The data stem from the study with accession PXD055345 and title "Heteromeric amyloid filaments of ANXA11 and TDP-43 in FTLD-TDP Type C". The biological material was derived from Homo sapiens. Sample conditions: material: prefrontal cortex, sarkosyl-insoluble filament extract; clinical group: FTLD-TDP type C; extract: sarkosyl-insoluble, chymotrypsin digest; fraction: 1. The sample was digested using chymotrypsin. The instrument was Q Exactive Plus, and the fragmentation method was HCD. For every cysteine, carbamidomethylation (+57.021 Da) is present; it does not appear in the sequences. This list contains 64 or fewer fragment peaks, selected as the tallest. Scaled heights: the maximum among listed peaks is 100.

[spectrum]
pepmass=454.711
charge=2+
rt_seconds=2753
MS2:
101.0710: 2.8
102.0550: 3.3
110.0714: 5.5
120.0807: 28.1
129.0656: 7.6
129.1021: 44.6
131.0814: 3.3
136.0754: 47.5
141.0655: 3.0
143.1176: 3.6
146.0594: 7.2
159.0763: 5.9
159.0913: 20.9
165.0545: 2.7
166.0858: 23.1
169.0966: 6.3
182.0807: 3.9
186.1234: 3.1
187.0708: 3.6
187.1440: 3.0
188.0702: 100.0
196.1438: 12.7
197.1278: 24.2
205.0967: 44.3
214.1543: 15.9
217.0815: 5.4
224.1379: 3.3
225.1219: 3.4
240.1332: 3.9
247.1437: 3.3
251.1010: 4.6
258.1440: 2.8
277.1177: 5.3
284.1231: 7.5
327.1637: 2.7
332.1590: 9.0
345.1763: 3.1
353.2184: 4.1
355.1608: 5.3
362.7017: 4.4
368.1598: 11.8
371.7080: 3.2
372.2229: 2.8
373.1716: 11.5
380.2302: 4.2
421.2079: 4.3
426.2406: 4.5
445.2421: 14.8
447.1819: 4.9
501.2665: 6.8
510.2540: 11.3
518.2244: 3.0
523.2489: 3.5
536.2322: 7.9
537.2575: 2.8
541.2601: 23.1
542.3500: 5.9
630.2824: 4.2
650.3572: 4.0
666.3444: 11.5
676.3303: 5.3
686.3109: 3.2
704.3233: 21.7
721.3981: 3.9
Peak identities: {"immonium E": 102.0550, "immonium Y": 136.0754, "immonium W": 159.0913, "y1": 205.0967, "b2-H2O": 240.1332, "b2": 258.1440, "int DPA": 284.1231, "int PAY": 332.1590, "a3": 345.1763, "b3-H2O": 355.1608, "y2": 368.1598, "b3": 373.1716, "b5-H2O": 523.2489, "b5": 541.2601, "a6": 676.3303, "b6-H2O": 686.3109, "b6": 704.3233}
Best match: KEDPAYW
Confidence in the match: 0.98
Modified residues: none; Chemical formula: C43H57N9O13; Explained intensity: 34%; From protein: SURP and G-patch domain-containing protein 2 (SUGP2, Q8IX01); Protein positions: 611-617; Taxon: Homo sapiens; Stretches of unproven order: K1-E2, P4-A5